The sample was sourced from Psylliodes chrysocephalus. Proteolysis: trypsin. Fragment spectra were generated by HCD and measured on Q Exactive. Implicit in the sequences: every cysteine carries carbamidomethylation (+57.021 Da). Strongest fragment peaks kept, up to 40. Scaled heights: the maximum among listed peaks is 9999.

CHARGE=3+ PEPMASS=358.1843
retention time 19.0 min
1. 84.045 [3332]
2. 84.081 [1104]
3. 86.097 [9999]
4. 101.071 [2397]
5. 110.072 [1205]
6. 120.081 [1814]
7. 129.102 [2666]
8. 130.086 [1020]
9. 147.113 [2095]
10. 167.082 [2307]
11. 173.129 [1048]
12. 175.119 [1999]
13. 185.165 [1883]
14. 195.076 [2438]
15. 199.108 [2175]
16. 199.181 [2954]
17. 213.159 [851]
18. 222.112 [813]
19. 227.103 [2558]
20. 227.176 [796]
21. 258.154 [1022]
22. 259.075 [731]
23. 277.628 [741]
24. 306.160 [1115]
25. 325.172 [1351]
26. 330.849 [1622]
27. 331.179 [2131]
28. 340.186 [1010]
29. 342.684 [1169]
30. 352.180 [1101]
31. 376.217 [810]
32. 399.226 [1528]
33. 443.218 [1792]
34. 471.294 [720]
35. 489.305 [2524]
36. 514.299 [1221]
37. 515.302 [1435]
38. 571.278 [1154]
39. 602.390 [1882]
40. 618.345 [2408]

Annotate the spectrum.
175.119,y1
306.160,y2
443.218,y3
222.112,y3++
571.278,y4
342.684,y5++
399.226,y6++
277.628,y4-NH3++
259.075,b2-NH3
101.071,a1
352.180,precursor-H2O+++
84.045,immonium Q-NH3
86.097,immonium L/I
110.072,immonium H

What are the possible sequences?
QM[Oxidation]LLQHMR, probability 99%